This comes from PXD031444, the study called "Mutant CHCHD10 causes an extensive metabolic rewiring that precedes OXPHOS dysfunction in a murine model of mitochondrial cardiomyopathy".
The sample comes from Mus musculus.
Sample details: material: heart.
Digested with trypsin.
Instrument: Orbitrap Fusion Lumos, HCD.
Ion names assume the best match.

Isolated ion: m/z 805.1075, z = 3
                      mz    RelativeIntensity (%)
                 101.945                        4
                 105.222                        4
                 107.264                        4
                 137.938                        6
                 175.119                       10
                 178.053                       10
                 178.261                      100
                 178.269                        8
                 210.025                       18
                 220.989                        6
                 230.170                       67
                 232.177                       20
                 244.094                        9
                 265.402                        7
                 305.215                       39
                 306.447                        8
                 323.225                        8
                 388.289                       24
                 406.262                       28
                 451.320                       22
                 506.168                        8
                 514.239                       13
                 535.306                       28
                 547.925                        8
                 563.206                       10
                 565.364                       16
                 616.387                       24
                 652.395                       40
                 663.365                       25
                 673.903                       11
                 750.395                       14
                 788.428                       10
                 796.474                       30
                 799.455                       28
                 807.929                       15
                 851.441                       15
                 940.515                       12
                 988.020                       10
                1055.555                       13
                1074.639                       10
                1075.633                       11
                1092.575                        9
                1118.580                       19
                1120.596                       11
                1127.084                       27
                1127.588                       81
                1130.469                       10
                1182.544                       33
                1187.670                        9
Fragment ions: y1+ +K[+304.2071] 451.320, y2+ +N 565.364, y3+ +S 652.395, y4+ +F 799.455, y5++ +K[+304.2071] 616.387, y6++ +D 673.903, b1+ +[+304.2071]-T 406.262, b2+ +E 535.306, b3+ +Q 663.365, b4+ +S 750.395, b5+ +T 851.441, b8+ +SED 1182.544, b9++ +K[+304.2071] 807.929, tag ion 305.215
Top candidate: [+304.2071]-TEQSTSEDK[+304.2071]FSNK[+304.2071]
Confidence: confident
Mods: a TMTpro tag on the N-terminus, a TMTpro tag on K9 and a TMTpro tag on K13
Chemical formula: C85[13C]21H172N20[15N]6O36
Protein's organism: Mus musculus
Neutral mass: 2412.301 Da
Residues the ladder does not order: S6-E7